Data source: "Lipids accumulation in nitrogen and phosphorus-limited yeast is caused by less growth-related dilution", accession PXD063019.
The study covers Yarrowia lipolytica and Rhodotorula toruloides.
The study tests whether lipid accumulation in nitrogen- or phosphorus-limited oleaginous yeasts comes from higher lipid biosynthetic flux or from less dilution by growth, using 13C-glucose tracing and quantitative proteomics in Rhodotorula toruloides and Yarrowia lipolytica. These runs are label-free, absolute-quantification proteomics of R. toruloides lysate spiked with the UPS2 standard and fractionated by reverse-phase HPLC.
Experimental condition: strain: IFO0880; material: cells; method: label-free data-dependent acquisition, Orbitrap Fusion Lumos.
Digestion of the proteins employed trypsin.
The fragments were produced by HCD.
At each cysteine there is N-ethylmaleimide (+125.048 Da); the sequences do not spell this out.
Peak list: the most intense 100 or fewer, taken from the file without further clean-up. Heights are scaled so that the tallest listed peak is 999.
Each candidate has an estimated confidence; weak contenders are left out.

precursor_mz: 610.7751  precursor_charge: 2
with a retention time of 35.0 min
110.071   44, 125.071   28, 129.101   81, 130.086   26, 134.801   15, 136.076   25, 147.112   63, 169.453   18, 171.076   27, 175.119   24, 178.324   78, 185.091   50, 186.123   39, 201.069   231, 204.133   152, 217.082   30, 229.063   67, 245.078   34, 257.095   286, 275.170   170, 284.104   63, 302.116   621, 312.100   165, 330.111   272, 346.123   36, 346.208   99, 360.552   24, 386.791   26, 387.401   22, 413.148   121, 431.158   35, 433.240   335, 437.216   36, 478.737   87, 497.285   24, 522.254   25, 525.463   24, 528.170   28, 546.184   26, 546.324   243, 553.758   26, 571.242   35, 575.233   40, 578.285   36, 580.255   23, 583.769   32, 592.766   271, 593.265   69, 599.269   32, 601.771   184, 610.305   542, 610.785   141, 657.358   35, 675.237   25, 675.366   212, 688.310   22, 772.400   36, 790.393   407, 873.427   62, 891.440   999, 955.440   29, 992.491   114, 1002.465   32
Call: CTTDEISAAGK
Probability correct: 99%
PTMs: only the fixed ones | Molecular formula: C49H81N13O21S | Monoisotopic mass: 1219.5391 Da | Error: -2.8 ppm | Cleavages seen: 10 of 10 | Observed mass: 1219.536 Da | Order taken from the database: none
Peaks accounted for: 129.101: y1-H2O; 130.086: y1-NH3; 147.112: y1; 186.123: y2-H2O; 201.069: a1; 204.133: y2; 217.082: internal TD; 245.078: internal DE; 275.170: y3; 302.116: a2; 312.100: b2-H2O; 330.111: b2; 346.123: internal TDE; 346.208: y4; 413.148: b3-H2O; 431.158: b3; 433.240: y5; 437.216: y9-H2O++; 528.170: b4-H2O; 546.184: b4; 546.324: y6; 601.771: precursor-H2O++; 657.358: y7-H2O; 675.366: y7; 790.393: y8; 873.427: y9-H2O; 891.440: y9; 992.491: y10